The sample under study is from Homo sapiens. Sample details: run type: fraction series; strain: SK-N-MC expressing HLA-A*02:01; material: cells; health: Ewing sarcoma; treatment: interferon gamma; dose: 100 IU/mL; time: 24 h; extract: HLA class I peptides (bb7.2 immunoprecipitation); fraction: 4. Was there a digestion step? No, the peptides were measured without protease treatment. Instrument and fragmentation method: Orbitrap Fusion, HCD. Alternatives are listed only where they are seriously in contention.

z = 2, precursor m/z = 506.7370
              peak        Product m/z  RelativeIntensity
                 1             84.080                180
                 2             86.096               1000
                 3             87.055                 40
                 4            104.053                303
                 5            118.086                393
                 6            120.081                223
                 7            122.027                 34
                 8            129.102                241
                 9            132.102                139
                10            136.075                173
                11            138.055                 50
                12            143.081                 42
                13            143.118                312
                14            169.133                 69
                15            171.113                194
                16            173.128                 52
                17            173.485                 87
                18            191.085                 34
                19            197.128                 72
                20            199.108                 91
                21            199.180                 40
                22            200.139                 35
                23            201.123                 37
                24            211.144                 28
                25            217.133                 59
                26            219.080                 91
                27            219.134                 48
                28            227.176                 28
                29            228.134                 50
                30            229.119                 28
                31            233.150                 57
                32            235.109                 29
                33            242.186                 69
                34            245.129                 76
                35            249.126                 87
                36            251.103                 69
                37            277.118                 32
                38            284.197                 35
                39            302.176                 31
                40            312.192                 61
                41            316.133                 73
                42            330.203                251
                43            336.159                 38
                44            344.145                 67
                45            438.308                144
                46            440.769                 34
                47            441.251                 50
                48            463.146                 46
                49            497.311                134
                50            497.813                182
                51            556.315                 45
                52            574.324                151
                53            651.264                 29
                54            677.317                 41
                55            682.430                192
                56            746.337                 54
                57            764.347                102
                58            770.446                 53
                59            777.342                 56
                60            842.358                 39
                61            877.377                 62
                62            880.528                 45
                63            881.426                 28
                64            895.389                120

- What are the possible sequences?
  GLIDDYSMV [high]

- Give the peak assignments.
  86.10 imm L/I; 118.09 y1; 143.12 a2; 104.05 imm M; 171.11 b2; 136.08 imm Y; 895.39 b8; 764.35 b7; 219.08 internal-SM; 249.13 y2; 251.10 internal-YS; 344.15 internal-IDD; 877.38 b8-H2O; 746.34 b7-H2O; 677.32 b6; 199.18 internal-LI-CO; 842.36 y7; 336.16 y3; 201.12 internal-ID-CO; 284.20 b3; 191.09 internal-SM-CO; 229.12 internal-ID; 227.18 internal-LI

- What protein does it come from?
  GPN-loop GTPase 3 (GPN3, Q9UHW5), residues 220 to 228.